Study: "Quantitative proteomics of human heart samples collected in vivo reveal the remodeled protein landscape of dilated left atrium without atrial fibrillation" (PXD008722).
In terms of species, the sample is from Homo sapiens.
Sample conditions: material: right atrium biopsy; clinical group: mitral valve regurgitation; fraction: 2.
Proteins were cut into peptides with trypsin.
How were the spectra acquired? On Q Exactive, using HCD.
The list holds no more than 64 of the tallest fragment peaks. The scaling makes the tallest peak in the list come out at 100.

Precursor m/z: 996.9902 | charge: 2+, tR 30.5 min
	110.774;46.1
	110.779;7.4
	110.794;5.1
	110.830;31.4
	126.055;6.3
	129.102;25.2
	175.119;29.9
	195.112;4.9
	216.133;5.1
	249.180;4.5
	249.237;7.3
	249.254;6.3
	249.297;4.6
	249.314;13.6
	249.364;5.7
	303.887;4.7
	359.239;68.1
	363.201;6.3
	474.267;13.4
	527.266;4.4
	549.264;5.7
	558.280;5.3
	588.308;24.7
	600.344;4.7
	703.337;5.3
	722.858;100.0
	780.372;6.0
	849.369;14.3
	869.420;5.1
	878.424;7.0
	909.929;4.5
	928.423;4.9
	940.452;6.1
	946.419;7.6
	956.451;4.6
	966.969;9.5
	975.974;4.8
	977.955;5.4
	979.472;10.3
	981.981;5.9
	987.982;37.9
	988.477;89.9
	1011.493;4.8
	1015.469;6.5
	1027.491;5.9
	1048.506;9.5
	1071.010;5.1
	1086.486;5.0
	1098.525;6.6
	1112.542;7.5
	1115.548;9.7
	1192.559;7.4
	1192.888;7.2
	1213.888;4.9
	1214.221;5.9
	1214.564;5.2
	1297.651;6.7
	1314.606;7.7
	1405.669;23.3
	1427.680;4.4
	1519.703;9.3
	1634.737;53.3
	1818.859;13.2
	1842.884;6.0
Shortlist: {"SKFADLSEAANRN(deam)NDALR": "high, 98%"}
PTMs: deamidation on N13; Molecular formula: C82H133N27O31; Mass error: -0.1 ppm; Cleavages seen: 10 of 17; Protein: Vimentin (VIM, P08670); Protein positions: 293-310; Taxon: Homo sapiens; Residues the ladder does not order: S1-K2, L6-E8, A9-R12, A16-L17
Fragment assignments: y1 at 175.119; b2 at 216.133; y3 at 359.239; b3 at 363.201; y4 at 474.267; b5 at 549.264; y10²⁺ at 558.280; y5 at 588.308; y6 at 703.337; y13²⁺ at 722.858; y14²⁺ at 780.372; b8 at 878.424; b17²⁺ at 909.929; y8-NH3 at 956.451; p-H2O²⁺ at 987.982; p-NH3²⁺ at 988.477; y9-NH3 at 1027.491; y10-NH3 at 1098.525; y10 at 1115.548; y12-NH3 at 1314.606; b13 at 1405.669; y13-NH3 at 1427.680; b14 at 1519.703; b15 at 1634.737; b17 at 1818.859